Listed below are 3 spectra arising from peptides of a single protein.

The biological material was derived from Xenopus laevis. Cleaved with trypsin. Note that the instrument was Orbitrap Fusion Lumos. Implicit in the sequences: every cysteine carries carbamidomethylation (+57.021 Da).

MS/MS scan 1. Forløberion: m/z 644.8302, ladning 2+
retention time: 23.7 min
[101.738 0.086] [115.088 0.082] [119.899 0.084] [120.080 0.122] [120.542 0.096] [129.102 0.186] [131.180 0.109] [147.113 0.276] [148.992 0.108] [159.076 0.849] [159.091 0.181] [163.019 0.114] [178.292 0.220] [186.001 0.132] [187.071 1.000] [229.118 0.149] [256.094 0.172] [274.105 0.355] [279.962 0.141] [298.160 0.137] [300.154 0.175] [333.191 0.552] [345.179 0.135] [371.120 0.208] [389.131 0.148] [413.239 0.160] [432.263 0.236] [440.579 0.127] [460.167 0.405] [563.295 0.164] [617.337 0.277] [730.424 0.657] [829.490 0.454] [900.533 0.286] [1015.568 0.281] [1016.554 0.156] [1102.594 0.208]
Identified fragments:
147.113: y1 +K
333.191: y2 +W
432.263: y3 +V
617.337: y5 +NA
730.424: y6 +L
829.490: y7 +V
900.533: y8 +A
1015.568: y9 +D
1102.594: y10 +S
187.071: b2 +DA
274.105: b3 +S
389.131: b4 +D
460.167: b5 +A
129.102: y1-H2O
256.094: b3-H2O
371.120: b4-H2O
159.076: a2
159.091: imm. W
Likeliest peptide: DASDAVLNAVWK, very high, 99%

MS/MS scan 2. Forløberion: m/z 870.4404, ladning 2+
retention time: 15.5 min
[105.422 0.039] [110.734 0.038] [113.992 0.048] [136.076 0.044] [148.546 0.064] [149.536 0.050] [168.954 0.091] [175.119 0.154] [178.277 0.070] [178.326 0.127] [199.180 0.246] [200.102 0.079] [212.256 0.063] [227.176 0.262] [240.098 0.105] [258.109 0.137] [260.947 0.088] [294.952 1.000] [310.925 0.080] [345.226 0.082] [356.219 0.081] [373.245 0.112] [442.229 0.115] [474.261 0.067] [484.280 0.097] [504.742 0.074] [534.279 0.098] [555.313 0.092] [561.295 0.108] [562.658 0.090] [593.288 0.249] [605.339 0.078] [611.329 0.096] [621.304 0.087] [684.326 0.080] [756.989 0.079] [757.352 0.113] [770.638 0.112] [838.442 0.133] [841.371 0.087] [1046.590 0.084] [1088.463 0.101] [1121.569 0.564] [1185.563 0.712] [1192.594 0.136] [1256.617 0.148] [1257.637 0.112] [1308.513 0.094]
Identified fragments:
175.119: y1 +R
345.226: y3 +AV
474.261: y4 +E
611.329: y5 +H
1185.563: y10
593.288: y10^2
1256.617: y11 +A
757.352: y13^2 +EQ
227.176: b2 +LL
356.219: b3 +E
484.280: b4 +Q
555.313: b5 +A
1121.569: y10-CH4SO
684.326: y12-NH3^2
199.180: a2
838.442: p-CH4SO^2
442.229: internal LEQA
Likeliest peptide: LLEQAPTQM[Oxidation]THEAVR, very high, 99%

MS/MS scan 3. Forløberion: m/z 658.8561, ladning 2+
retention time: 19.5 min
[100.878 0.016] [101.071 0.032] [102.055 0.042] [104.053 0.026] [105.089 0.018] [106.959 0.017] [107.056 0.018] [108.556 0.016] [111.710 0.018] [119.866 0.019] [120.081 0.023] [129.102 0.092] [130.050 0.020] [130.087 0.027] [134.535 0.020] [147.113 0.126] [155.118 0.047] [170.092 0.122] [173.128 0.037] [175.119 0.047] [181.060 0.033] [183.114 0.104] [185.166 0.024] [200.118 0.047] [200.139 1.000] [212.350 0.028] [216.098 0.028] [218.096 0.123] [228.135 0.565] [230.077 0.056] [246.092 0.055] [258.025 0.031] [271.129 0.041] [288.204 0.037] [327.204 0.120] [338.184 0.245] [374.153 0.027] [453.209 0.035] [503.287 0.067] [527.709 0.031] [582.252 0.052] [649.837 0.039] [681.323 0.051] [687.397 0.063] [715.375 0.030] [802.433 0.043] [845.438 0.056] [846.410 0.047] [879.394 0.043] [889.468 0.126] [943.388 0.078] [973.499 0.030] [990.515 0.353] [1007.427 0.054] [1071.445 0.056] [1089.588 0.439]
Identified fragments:
147.113: y1 +K
503.287: y4 +QVE
687.397: y6 +AL
802.433: y7 +D
889.468: y8 +S
990.515: y9 +T
1089.588: y10 +V
228.135: b2 +NI
327.204: b3 +V
129.102: y1-H2O
130.087: y1-NH3
973.499: y9-NH3
200.139: a2
101.071: imm. Q
102.055: imm. E
Likeliest peptide: NIVTSDALQVEK, very high, 99%

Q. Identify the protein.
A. Replication timing regulatory factor 1 S homeolog (rif1.S, I6N3H5).